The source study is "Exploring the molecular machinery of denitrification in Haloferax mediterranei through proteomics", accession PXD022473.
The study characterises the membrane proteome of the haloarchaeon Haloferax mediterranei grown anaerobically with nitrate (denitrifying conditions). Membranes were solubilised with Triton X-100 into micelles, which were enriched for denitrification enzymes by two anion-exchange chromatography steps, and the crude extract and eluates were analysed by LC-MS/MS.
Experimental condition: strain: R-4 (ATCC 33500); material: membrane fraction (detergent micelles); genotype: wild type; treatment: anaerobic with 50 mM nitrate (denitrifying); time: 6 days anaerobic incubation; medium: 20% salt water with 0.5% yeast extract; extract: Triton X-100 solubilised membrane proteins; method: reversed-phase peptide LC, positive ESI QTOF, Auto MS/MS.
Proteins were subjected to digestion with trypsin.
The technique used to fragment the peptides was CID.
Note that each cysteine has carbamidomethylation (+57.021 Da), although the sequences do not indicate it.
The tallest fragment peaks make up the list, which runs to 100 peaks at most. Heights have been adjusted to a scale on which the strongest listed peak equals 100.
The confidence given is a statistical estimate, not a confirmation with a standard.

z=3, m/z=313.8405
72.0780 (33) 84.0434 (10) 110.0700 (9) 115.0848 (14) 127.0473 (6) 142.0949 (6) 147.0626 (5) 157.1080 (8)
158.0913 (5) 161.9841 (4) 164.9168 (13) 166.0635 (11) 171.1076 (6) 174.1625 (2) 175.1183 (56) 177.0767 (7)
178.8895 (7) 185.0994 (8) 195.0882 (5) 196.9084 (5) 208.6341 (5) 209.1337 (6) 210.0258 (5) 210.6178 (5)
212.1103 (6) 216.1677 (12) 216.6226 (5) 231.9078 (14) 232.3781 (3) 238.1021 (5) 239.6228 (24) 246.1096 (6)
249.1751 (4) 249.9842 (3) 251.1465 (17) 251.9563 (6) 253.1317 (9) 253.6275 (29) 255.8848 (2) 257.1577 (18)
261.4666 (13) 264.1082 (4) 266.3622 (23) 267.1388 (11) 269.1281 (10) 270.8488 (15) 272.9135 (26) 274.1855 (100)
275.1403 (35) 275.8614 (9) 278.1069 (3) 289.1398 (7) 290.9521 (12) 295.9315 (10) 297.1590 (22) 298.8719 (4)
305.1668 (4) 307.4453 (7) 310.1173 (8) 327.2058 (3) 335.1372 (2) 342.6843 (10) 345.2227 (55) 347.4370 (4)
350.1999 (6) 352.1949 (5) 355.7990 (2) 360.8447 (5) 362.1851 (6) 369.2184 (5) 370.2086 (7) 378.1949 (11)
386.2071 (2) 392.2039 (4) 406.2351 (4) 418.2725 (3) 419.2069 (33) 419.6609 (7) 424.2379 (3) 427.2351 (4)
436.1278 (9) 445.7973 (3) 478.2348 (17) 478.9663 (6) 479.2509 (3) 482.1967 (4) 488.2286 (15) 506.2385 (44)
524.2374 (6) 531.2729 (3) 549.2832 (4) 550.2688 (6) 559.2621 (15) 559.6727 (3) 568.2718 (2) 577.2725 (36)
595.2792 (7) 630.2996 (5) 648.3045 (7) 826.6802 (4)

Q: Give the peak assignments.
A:
175.1183: y1
274.1855: y2
345.2227: y3
208.6341: y4 2+
524.2374: b5
595.2792: b6
157.1080: y1-H2O
158.0913: y1-NH3
257.1577: y2-NH3
506.2385: b5-H2O
577.2725: b6-H2O
289.1398: b6-H2O 2+
648.3045: b7-H2O
352.1949: a3
84.0434: imm(E-H2O)
110.0700: imm(H)

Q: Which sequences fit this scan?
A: ELHGSAAVR
How sure: 0.95

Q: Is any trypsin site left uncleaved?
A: It has none.